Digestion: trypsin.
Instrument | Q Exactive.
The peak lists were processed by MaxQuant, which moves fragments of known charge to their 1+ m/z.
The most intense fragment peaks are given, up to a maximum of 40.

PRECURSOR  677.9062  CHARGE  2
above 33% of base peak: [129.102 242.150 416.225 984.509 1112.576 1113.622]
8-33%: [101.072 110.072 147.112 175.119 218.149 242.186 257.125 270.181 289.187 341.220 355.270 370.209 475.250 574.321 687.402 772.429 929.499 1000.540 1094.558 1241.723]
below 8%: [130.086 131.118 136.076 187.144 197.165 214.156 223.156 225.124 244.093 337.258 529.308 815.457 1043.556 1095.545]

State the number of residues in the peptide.
Residues: 13.

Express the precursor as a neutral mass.
Evaluating 2 × (m/z − 1.00728) gives 1353.798 Da.

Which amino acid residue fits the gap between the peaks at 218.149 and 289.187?
Peak-to-peak difference 71.038; matches alanine (A), residue mass 71.037.

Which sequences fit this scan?
LKLANQLVGEAAK
Confidence in the match: high, 99%

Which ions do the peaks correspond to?
101.072 → immonium Q
129.102 → y1-H2O
130.086 → y1-NH3
147.112 → y1
218.149 → y2
242.186 → b2
270.181 → internal-LVG
289.187 → y3
337.258 → b3-H2O
341.220 → internal-QLV
355.270 → b3
475.250 → y5
574.321 → y6
687.402 → y7
815.457 → y8
929.499 → y9
1000.540 → y10
1113.622 → y11
1241.723 → y12

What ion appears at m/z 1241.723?
You are looking at y12 at m/z 1241.723, which corresponds to the last 12 residues (KLANQLVGEAAK), charge 1+.

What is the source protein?
BRO1 domain-containing protein (NEMVEDRAFT_v1g181204, A7RRP2), residues 277 to 289.

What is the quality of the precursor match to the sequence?
Calculated m/z: 677.9063; error: -0.1 ppm.

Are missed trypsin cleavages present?
Number missed: 1, directly after K2.